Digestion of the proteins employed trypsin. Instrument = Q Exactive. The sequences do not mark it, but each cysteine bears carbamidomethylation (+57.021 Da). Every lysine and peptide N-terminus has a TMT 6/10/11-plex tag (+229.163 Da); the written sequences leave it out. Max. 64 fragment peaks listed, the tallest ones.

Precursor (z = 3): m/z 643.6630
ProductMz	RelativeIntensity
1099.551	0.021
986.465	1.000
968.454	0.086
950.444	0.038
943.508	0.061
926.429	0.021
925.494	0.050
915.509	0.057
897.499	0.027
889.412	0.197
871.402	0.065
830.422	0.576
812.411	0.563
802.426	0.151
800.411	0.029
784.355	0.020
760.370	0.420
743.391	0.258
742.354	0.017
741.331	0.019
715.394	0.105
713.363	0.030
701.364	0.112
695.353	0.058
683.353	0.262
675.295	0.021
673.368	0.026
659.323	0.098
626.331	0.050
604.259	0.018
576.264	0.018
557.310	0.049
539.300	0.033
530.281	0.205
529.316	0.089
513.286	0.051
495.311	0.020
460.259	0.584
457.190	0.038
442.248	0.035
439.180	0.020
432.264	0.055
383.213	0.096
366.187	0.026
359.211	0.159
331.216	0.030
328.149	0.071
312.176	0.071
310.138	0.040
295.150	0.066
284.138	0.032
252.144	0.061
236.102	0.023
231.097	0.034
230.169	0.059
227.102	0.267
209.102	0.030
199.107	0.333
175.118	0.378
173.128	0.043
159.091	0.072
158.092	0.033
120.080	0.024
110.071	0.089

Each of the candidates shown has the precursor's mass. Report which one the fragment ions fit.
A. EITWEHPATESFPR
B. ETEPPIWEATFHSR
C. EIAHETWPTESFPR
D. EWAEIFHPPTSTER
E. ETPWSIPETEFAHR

Which one? E, ETPWSIPETEFAHR. Matched b and y ions per candidate: 2 for A, 3 for B, 2 for C, 2 for D and 15 for E.

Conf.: firm
Matched peaks:
175.118: y_1
312.176: y_2
383.213: y_3
530.281: y_4
659.323: y_5
760.370: y_6
889.412: y_7
986.465: y_8
1099.551: y_9
359.211: b_1
460.259: b_2
557.310: b_3
743.391: b_4
830.422: b_5
943.508: b_6
158.092: y_1-NH3
295.150: y_2-NH3
366.187: y_3-NH3
742.354: y_6-H2O
871.402: y_7-H2O
968.454: y_8-H2O
442.248: b_2-H2O
539.300: b_3-H2O
812.411: b_5-H2O
925.494: b_6-H2O
331.216: a_1
432.264: a_2
529.316: a_3
715.394: a_4
802.426: a_5
915.509: a_6
199.107: int. TP
209.102: int. AH
227.102: int. PE
231.097: int. ET
284.138: int. PW
310.138: int. PET-H2O
328.149: int. PET
457.190: int. PETE
604.259: int. PETEF
675.295: int. PETEFA
110.071: imm. H
120.080: imm. F
159.091: imm. W
230.169: intact tag